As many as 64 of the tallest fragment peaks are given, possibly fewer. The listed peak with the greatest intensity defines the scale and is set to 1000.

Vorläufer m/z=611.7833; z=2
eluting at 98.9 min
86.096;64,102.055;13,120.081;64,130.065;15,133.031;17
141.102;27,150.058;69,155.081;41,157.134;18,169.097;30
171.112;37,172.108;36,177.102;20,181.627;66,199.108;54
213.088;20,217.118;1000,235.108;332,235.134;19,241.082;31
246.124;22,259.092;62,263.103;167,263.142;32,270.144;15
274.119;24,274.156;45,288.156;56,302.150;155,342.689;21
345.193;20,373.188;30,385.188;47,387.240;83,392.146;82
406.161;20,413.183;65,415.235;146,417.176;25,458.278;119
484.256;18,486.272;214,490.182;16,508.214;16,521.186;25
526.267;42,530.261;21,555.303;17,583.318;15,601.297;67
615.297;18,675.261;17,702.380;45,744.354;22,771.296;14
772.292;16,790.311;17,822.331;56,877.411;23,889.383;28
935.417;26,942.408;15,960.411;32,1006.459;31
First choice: DFEEPGFLAPT
ID confidence: 0.99
Monoisotopic mass: 1221.5554 Da
Precursor error: -2.7 ppm
Intensity explained: 69%
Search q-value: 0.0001
Termini: one end was not made by the enzyme
Order not shown by the fragments: D1-F2, P5-G6, P10-T11
Ions assigned: imm(L/I) = 86.096 | y1-H2O+ = 102.055 | imm(F) = 120.081 | internal AP-CO = 141.102 | internal PG = 155.081 | internal AP = 169.097 | y2-H2O+ = 199.108 | y2+ = 217.118 | a2+ = 235.108 | internal EE-H2O = 241.082 | internal EE = 259.092 | b2+ = 263.103 | y3-H2O+ = 270.144 | y3+ = 288.156 | internal PGF = 302.150 | b3+ = 392.146 | internal FEE = 406.161 | internal PGFL = 415.235 | internal PGFLA = 486.272 | b4+ = 521.186 | b6+ = 675.261 | y7+ = 702.380 | b7+ = 822.331 | b8+ = 935.417 | b9+ = 1006.459

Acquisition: The sample material stems from Arabidopsis thaliana. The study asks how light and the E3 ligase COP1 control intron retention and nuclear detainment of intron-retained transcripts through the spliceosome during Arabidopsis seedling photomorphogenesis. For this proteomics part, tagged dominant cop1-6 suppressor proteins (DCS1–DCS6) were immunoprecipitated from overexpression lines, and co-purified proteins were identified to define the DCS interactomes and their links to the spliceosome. Conditions of this sample: genotype: DCS1 overexpression (YFP tag); treatment: immunoprecipitation bait DCS1 (YFP tag). Protein cleavage by trypsin. Data were collected with HCD fragmentation on Orbitrap Fusion.